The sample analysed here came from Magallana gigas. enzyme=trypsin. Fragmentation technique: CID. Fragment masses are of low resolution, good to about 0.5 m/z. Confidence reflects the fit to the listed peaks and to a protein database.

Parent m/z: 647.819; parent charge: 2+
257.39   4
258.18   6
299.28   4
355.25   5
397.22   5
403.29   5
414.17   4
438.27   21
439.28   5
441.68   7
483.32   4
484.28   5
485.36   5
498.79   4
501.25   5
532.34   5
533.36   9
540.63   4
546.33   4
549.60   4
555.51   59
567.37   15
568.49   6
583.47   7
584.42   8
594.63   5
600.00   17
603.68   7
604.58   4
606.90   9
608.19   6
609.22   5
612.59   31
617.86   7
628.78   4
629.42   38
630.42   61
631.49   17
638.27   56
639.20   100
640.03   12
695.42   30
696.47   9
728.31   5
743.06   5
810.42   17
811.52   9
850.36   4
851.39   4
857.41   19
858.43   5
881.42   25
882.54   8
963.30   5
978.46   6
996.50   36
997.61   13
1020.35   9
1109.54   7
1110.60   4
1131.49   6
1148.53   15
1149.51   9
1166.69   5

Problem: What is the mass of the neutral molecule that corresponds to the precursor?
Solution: From (m/z − 1.00728) × 2 we get 1293.623 Da.

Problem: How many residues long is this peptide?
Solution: Residue count: 11.

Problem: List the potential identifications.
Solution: {"ANLDADKEYQK": "99%"}

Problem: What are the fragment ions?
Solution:
- p-H2O++, 639.20
- y9++, 555.51
- y8, 996.50
- y10++, 612.59
- y5, 695.42
- y7, 881.42
- y3, 438.27
- b8, 857.41
- y6, 810.42
- b10, 1148.53
- y4, 567.37
- y8 iso1, 997.61
- y6 iso1, 811.52
- y5 iso1, 696.47
- b10 iso1, 1149.51
- b9, 1020.35
- y7 iso1, 882.54
- y9, 1109.54
- y2-NH3, 258.18
- y8-H2O, 978.46
- y4 iso1, 568.49
- b10-NH3, 1131.49
- b5, 485.36
- b7, 728.31
- b8 iso1, 858.43
- y3 iso1, 439.28
- b4-NH3, 397.22
- y9 iso1, 1110.60
- b3, 299.28
- b4, 414.17
- y8++, 498.79